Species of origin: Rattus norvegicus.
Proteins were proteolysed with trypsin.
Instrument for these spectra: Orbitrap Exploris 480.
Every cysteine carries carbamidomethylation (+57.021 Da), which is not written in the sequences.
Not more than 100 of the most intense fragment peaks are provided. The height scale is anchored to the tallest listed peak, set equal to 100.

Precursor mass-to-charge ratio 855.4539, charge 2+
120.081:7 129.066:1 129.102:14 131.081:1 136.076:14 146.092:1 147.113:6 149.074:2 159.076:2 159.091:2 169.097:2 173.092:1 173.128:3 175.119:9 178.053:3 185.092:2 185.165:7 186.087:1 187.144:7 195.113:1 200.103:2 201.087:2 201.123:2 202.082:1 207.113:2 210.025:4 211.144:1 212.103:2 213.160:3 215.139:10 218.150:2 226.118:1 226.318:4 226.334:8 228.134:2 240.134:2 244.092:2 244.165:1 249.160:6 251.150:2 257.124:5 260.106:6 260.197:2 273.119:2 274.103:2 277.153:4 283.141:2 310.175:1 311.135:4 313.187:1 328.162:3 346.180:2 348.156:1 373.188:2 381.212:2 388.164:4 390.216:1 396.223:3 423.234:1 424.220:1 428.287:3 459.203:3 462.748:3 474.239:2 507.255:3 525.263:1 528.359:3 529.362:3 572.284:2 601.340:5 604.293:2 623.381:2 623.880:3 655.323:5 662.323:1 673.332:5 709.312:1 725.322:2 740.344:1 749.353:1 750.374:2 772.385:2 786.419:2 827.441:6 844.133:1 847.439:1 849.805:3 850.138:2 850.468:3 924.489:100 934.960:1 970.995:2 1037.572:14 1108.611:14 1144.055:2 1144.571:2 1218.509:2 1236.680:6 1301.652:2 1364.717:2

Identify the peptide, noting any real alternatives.
#1 TLMQQALPPEAQQVR: 0.99

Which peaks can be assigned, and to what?
| m/z | ion |
|---|---|
| 175.119 | y1 +R |
| 601.340 | y5 |
| 827.441 | y7 +PE |
| 924.489 | y8 +P |
| 462.748 | y8 2+ |
| 1037.572 | y9 +L |
| 1108.611 | y10 +A |
| 1236.680 | y11 +Q |
| 1364.717 | y12 +Q |
| 215.139 | b2 +TL |
| 346.180 | b3 +M |
| 474.239 | b4 +Q |
| 673.332 | b6 +QA |
| 786.419 | b7 +L |
| 655.323 | b6-H2O |
| 187.144 | a2 |
| 173.092 | internal EA-CO |
| 195.113 | internal PP |
| 200.103 | internal QA |
| 201.087 | internal EA |
| 211.144 | internal LP |
| 228.134 | internal QV |
| 257.124 | internal QQ |
| 260.106 | internal MQ |
| 313.187 | internal QAL |
| 328.162 | internal QQA |
| 373.188 | internal LMQ |
| 388.164 | internal MQQ |
| 459.203 | internal MQQA |

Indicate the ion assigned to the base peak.
mz=924.489; ion=y8; description=the last 8 residues (PPEAQQVR), charge 1+